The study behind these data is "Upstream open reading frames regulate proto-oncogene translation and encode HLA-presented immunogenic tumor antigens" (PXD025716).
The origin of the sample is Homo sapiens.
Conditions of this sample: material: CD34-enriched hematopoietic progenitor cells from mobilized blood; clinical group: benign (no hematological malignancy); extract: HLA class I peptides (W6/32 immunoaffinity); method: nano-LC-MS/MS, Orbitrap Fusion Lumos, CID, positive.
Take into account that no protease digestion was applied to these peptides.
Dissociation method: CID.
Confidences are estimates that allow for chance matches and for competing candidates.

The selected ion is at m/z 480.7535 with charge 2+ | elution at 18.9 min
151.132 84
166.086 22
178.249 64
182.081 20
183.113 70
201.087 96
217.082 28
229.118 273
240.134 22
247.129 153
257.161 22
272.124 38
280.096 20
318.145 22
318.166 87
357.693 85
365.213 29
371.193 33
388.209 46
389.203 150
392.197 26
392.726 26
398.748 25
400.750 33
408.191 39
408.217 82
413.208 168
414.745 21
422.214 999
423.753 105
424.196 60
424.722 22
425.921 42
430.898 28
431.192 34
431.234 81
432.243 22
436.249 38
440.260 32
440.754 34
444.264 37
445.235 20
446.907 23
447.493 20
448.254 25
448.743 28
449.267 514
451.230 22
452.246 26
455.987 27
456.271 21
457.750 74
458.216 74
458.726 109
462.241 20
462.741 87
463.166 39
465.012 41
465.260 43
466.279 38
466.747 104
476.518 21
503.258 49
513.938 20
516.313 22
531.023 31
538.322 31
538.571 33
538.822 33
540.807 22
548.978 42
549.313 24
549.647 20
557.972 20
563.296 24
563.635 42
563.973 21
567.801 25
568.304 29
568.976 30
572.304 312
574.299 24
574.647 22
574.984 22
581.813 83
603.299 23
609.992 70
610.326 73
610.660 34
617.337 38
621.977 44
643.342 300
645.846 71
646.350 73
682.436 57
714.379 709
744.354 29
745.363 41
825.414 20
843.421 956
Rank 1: KQTDVAAEV, probability 0.99
Monoisotopic mass: 959.4924 Da | Protein: Zinc finger protein 217 (ZNF217, O75362) | Position in protein: 525-533 | Observed mass: 959.492 Da
Fragment assignments: 422.214: b8 2+, 843.421: b8, 714.379: b7, 572.304: b5, 643.342: b6, 229.118: y2-H2O, 413.208: b8-H2O 2+, 247.129: y2, 389.203: y4, 201.087: int(AE), 318.166: y3, 357.693: b7 2+, 272.124: int(AAE), 371.193: y4-H2O, 217.082: int(TD), 603.299: y6, 257.161: b2, 240.134: b2-NH3, 825.414: b8-H2O